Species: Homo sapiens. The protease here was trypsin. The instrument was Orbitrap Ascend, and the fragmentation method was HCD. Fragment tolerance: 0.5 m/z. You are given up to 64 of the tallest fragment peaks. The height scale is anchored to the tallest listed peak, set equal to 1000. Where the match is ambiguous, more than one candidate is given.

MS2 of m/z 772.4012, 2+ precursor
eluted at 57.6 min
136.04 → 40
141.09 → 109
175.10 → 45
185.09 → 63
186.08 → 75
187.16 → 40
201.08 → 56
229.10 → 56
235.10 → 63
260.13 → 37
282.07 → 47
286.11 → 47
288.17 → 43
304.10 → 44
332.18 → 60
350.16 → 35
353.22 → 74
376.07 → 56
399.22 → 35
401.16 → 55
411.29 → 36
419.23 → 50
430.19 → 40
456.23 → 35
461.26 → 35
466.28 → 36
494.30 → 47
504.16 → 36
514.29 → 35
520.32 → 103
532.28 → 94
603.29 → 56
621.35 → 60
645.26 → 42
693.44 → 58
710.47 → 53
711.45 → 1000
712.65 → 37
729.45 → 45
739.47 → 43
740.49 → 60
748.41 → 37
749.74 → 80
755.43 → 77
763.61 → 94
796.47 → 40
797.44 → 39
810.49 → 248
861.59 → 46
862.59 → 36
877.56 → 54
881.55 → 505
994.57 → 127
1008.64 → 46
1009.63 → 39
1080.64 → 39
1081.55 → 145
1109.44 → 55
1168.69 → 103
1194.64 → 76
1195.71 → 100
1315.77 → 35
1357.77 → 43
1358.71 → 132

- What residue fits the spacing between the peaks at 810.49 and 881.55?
  gap=71.06; residue=alanine (A); residue mass=71.04

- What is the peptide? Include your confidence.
  IDFSSIAVPGTSSPR[Label:13C(6)15N(4)]
Reliability: almost certain

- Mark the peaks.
  y1: 185.09
a2: 201.08
b2: 229.10
y4: 456.23
b5-18: 532.28
y7-18: 693.44
y7: 711.45
precursor-18^2: 763.61
y8: 810.49
y9: 881.55
y10: 994.57
y11: 1081.55
y12: 1168.69
y13: 1315.77

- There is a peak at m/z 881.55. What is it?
  mz=881.55; ion=y9; description=the last 9 residues (AVPGTSSPR), charge 1+